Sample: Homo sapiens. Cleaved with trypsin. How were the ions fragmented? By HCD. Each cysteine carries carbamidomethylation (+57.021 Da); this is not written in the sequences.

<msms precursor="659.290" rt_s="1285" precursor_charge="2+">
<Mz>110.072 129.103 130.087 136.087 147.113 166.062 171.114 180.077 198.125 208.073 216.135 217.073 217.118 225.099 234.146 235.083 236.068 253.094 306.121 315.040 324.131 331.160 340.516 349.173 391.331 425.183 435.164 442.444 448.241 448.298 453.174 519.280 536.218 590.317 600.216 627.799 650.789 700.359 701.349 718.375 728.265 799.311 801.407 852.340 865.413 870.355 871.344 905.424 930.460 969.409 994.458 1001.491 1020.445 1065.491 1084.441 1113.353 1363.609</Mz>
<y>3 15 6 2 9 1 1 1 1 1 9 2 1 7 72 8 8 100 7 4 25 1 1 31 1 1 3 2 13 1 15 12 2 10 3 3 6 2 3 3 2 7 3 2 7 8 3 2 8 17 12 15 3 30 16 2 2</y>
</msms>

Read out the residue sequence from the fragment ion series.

Precursor m/z 659.290 at 2+ works out to 1316.565 Da neutral mass.

y series, read from the C-terminus, starting from water plus a proton (19.018):
y1 147.113: +128.095 = K
y2 234.146: +87.033 = S
y3 349.173: +115.027 = D
y4 448.241: +99.068 = V
y5 519.280: +71.039 = A
y6 590.317: +71.037 = A
y7 718.375: +128.058 = Q
y8 865.413: +147.038 = M(+15.99)
y9 994.458: +129.045 = E
y10 1065.491: +71.033 = A
MH+ exceeds the last y ion by 252.08, corresponding to possibly D + H (order not shown)

b series from the N-terminal end, starting value H+ (1.007):
b2 253.094: +252.087 = possibly D + H (order not shown)
b3 324.131: +71.037 = A
b4 453.174: +129.043 = E
b5 600.216: +147.042 = M(+15.99)
b6 728.265: +128.049 = Q
b7 799.311: +71.046 = A
b9 969.409: +170.098 = possibly A + V, or G + L/I (order not shown)
b10 1084.441: +115.032 = D
Remainder from the last b ion to MH+ minus water: 215.12 = possibly K + S (order not shown)

Combined: [252.087 Da]AEM[+15.9949]QAAVDSK. These steps give only the mass of each gap.

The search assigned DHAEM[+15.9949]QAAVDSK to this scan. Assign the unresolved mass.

252.087: DH, 252.086 by calculation
The whole peptide comes to 1316.567 Da, against 1316.565 measured.

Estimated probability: 99%
Matched peaks: 110.07 (H immonium), 129.10 (y1-H2O+), 130.09 (y1-NH3+), 147.11 (y1+), 171.11 (int AV), 216.14 (y2-H2O+), 217.12 (y2-NH3+), 225.10 (a2+), 234.15 (y2+), 235.08 (b2-H2O+), 253.09 (b2+), 306.12 (b3-H2O+), 324.13 (b3+), 331.16 (y3-H2O+), 349.17 (y3+), 425.18 (a4+), 435.16 (b4-H2O+), 448.24 (y4+), 453.17 (b4+), 519.28 (y5+), 590.32 (y6+), 600.22 (b5+), 700.36 (y7-H2O+), 701.35 (y7-NH3+), 718.38 (y7+), 728.27 (b6+), 799.31 (b7+), 852.34 (b8-H2O+), 865.41 (y8+), 930.46 (y9-CH4SO+), 969.41 (b9+), 994.46 (y9+), 1001.49 (y10-CH4SO+), 1020.45 (b10-CH4SO+), 1065.49 (y10+), 1084.44 (b10+)